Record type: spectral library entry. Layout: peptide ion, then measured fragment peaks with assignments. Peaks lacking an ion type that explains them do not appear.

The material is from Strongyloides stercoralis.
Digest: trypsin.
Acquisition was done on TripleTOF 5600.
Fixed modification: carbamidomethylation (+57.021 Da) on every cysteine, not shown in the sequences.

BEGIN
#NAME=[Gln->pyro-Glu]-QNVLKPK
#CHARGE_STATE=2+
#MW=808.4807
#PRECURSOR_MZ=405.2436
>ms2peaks
{129.1018, 8} [y1-H2O+] {130.0869, 2} [y1-NH3+] {226.0857, 4} [b2+] {226.1563, 12} [y2-H2O+] {244.1653, 33} [y2+] {297.1587, 18} [a3+] {325.1517, 24} [b3+] {354.2488, 3} [y3-H2O+]
{372.2604, 30} [y3+] {396.7378, 3} [p-NH3++] {485.3456, 19} [y4+] {584.4160, 6} [y5+] {809.4898, 100} [p+]
END
Match confidence: 0.90

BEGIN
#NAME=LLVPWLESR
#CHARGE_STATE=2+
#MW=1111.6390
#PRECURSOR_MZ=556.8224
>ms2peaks
{199.1782, 9} [a2+] {227.1753, 27} [b2+] {256.1461, 3} [int(PW-CO)] {262.1487, 3} [y2+] {284.1410, 4} [int(PW)] {326.2462, 6} [b3+] {487.2552, 1} [y4-NH3+] {504.2746, 6} [y4+]
{672.3499, 1} [y5-H2O+] {690.3549, 2} [y5+] {770.3854, 2} [y6-NH3+] {787.4142, 100} [y6+] {868.4697, 1} [y7-H2O+] {886.4738, 9} [y7+] {999.5627, 3} [y8+]
END
Match confidence: 0.90

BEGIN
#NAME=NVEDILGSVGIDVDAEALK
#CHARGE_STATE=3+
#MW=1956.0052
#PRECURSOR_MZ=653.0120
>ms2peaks
{186.1248, 22} [a2+] {214.1221, 15} [b2+] {286.1401, 16} [int(GID)] {331.2354, 15} [y3+] {343.1597, 14} [b3+] {458.1893, 26} [b4+] {460.2786, 11} [y4+] {531.3035, 12} [y5+]
{571.2680, 24} [b5+] {646.3392, 46} [y6+] {684.3473, 10} [b6+] {741.3911, 8} [b7+] {745.4061, 46} [y7+] {810.4008, 25} [b8-H2O+] {828.4148, 21} [b8+] {860.4362, 100} [y8+]
{909.4631, 11} [b9-H2O+] {966.4986, 14} [b10-H2O+] {973.5234, 28} [y9+] {984.5051, 14} [b10+] {1030.5326, 100} [y10+] {1273.6832, 11} [y13+]
END
Match confidence: 0.99

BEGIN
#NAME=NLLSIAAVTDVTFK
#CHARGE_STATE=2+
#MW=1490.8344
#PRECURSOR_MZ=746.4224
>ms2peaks
{200.1404, 46} [a2+] {201.1220, 10} [int(LS)] {228.1346, 39} [b2+] {316.1527, 10} [int(VTD)] {341.2164, 41} [b3+] {410.2386, 37} [b4-H2O+] {428.2500, 12} [b4+] {494.3011, 10} [y4+]
{523.3300, 14} [b5-H2O+] {541.3258, 14} [b5+] {609.3316, 16} [y5+] {612.3763, 18} [b6+] {665.4002, 12} [b7-H2O+] {710.3804, 34} [y6+] {809.4280, 20} [y7+] {880.4620, 26} [y8+]
{951.5215, 71} [y9+] {1064.6042, 36} [y10+] {1151.6304, 100} [y11+] {1264.7164, 33} [y12+]
END
Match confidence: 0.99